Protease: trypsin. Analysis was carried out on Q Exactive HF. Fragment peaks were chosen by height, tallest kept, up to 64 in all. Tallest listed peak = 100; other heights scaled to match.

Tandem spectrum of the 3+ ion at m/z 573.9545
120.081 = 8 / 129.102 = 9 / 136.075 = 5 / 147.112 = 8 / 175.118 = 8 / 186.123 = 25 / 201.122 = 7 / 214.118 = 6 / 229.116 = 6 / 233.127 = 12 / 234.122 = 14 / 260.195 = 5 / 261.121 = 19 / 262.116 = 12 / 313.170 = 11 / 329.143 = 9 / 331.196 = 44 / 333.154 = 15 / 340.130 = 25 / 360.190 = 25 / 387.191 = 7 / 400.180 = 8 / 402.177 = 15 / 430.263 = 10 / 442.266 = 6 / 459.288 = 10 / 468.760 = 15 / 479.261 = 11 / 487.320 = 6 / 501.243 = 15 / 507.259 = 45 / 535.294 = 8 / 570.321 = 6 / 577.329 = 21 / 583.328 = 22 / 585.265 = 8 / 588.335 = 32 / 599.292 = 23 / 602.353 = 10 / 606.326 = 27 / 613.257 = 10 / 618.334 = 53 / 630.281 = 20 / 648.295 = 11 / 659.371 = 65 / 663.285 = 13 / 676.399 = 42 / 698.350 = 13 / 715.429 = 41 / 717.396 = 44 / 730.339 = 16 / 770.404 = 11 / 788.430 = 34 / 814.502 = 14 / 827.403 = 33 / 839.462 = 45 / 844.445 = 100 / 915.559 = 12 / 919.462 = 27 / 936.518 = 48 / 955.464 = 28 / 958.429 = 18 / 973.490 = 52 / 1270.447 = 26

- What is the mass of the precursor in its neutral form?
  Using (m/z − 1.00728) × 3, the mass is 1718.842 Da.

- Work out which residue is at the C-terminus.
  Lysine, i.e. K.

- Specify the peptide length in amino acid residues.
  16 amino acid residues.

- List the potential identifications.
  NFASVEVEGQAEQALK (firm)

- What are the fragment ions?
  y8 844.445; y6 659.371; y9 973.490; y5 588.335; b6-H2O 630.281; b7-NH3 730.339; b5-H2O 501.243; b3 333.154; b4-H2O 402.177; a2 234.122; b2 262.116; b6 648.295; y7-NH3 770.404; y4 459.288; y1-H2O 129.102; internal-QAE 329.143; F immonium 120.081; y1 147.112; internal-AEQA 400.180; y5-H2O 570.321; y4-NH3 442.266; y2 260.195

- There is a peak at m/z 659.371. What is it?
  m/z 659.371 = y6; the last 6 residues (AEQALK), charge 1+.

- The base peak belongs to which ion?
  m/z 844.445 is due to y8, that is, the last 8 residues (GQAEQALK), charge 1+.

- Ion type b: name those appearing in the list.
  b2, b3 and b6.